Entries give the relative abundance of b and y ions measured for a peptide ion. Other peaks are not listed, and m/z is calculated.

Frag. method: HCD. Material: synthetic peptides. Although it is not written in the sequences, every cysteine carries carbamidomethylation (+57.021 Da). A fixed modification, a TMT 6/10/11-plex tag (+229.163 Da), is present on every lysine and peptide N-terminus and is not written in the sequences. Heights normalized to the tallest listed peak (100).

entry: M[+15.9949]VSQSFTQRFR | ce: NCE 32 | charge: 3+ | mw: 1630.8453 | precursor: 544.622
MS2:
| 175.119 | 100 | y1
| 322.187 | 33 | y2
| 377.206 | 17 | b1
| 427.735 | 17 | y6²⁺
| 476.274 | 33 | b2
| 535.281 | 33 | y8²⁺
| 578.797 | 17 | y9²⁺
| 628.331 | 67 | y10²⁺
| 655.840 | 33 | b9²⁺
| 691.365 | 67 | b4
| 729.374 | 17 | b10²⁺
| 778.397 | 33 | b5
| 925.465 | 33 | b6
END

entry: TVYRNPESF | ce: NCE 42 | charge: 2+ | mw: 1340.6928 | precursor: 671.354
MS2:
| 166.086 | 41 | y1
| 253.118 | 27 | y2
| 331.218 | 62 | b1
| 375.229 | 90 | b4²⁺
| 382.161 | 1 | y3
| 430.286 | 100 | b2
| 432.250 | 35 | b5²⁺
| 479.214 | 27 | y4
| 480.777 | 7 | b6²⁺
| 545.298 | 23 | b7²⁺
| 588.814 | 9 | b8²⁺
| 593.257 | 4 | y5
| 593.350 | 56 | b3
| 749.451 | 7 | b4
| 863.494 | 3 | b5
| 912.421 | 10 | y7
| 1011.489 | 11 | y8
END

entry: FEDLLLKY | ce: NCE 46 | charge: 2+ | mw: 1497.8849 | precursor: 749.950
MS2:
| 377.239 | 16 | b1
| 506.281 | 14 | b2
| 539.339 | 13 | y2
| 621.308 | 100 | b3
| 652.423 | 7 | y3
| 734.392 | 29 | b4
| 765.507 | 3 | y4
| 847.476 | 15 | b5
| 878.591 | 2 | y5
| 960.560 | 3 | b6
END